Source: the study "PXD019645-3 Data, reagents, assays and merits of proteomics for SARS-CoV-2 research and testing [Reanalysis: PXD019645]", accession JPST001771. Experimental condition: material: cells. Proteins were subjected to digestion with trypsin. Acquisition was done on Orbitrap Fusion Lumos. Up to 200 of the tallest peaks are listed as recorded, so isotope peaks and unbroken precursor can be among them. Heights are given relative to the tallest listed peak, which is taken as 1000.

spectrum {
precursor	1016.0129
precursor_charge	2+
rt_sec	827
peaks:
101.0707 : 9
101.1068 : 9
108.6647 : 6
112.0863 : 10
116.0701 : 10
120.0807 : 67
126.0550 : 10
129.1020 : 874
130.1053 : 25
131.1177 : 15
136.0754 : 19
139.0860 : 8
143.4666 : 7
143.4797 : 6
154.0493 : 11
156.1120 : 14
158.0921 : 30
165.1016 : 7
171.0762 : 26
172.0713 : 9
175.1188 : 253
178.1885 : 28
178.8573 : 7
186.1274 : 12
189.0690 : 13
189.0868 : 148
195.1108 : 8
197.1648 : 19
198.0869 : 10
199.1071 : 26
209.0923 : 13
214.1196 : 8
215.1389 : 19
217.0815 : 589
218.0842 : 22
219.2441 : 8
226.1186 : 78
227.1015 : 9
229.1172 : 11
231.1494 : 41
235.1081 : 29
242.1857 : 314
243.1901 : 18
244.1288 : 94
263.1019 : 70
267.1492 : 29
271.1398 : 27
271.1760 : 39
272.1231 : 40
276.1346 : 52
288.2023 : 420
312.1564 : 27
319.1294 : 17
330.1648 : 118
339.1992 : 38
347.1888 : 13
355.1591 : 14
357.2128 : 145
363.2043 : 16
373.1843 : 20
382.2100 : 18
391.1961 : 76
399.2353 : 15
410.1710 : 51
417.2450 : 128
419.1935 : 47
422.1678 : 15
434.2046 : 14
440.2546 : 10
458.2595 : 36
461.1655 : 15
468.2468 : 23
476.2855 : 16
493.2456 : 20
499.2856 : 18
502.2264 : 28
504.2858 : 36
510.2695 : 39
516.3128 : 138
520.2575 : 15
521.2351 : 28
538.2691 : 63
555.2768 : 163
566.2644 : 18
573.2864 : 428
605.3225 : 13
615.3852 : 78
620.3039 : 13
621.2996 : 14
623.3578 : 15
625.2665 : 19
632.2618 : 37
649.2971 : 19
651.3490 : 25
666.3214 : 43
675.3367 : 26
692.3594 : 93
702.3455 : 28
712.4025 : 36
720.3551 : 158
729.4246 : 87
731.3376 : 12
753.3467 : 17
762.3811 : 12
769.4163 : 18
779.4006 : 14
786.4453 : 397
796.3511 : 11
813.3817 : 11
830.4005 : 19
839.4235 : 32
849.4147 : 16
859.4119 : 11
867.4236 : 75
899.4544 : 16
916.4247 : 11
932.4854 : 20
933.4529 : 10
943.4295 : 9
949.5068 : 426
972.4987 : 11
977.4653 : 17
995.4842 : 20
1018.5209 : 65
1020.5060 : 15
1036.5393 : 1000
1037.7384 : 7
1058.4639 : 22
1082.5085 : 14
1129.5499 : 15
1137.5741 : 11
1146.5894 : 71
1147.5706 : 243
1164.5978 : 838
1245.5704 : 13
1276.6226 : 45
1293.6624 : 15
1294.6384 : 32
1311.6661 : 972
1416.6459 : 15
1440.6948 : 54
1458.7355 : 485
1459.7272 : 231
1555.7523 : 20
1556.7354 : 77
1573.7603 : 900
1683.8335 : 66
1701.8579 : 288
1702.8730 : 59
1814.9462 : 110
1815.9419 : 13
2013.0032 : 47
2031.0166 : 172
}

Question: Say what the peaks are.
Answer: y1 +R (175.1188), y2 +L (288.2023), y3 +E (417.2450), y4 +V (516.3128), y5 +V (615.3852), y6 +N (729.4246), y7 +G (786.4453), y8 +Y (949.5068), y9 +S (1036.5393), y10 +Q (1164.5978), y11 +F (1311.6661), y12 +F (1458.7355), y13 +D (1573.7603), y14 +K (1701.8579), y15 +L (1814.9462), y16^2 +E (972.4987), b2 +SE (217.0815), b3 +L (330.1648), b4 +K (458.2595), b5 +D (573.2864), b6 +F (720.3551), b7 +F (867.4236), b8 +Q (995.4842), b9 +S (1082.5085), b10 +Y (1245.5704), b12 +GN (1416.6459), y1-NH3 (158.0921), y2-NH3 (271.1760), y3-H2O (399.2353), y4-NH3 (499.2856), y6-NH3 (712.4025), y7-NH3 (769.4163), y8-NH3 (932.4854), y9-H2O (1018.5209), y10-H2O (1146.5894), y10-NH3 (1147.5706), y11-H2O (1293.6624), y11-NH3 (1294.6384), y13-H2O (1555.7523), y13-NH3 (1556.7354), y14-H2O (1683.8335), y15-NH3^2 (899.4544), b3-H2O (312.1564), b5-H2O (555.2768), b6-H2O (702.3455), b7-H2O (849.4147), b8-H2O (977.4653), a2 (189.0868), a6 (692.3594), a7 (839.4235), p (2031.0166), internal GN (172.0713), internal NV (214.1196), internal VE (229.1172), internal DF-CO (235.1081), internal LK (242.1857), internal KD (244.1288), internal DF (263.1019), internal GNV (271.1398), internal FQ (276.1346), internal LKD (357.2128), internal KDF (391.1961), internal DFF (410.1710), internal SYGN (422.1678), internal YGNV (434.2046), internal KDFF (538.2691), Imm-Q (101.0707), Imm-K (101.1068), Imm-R-NH3 (112.0863), Imm-F (120.0807), Imm-Y (136.0754), b2 iso1 (218.0842), internal LK iso1 (243.1901), y12 iso1 (1459.7272), y14 iso1 (1702.8730), y15 iso1 (1815.9419)

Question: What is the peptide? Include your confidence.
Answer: SELKDFFQSYGNVVELR (99%)

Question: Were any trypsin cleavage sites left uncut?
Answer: Cleavage was missed after K4, for a total of 1.

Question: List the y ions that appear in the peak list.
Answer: y1, y2, y3, y4, y5, y6, y7, y8, y9, y10, y11, y12, y13, y14, y15 and y16.

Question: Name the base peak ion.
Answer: The peak at m/z 1036.5393 belongs to y9, i.e. the last 9 residues (SYGNVVELR), charge 1+.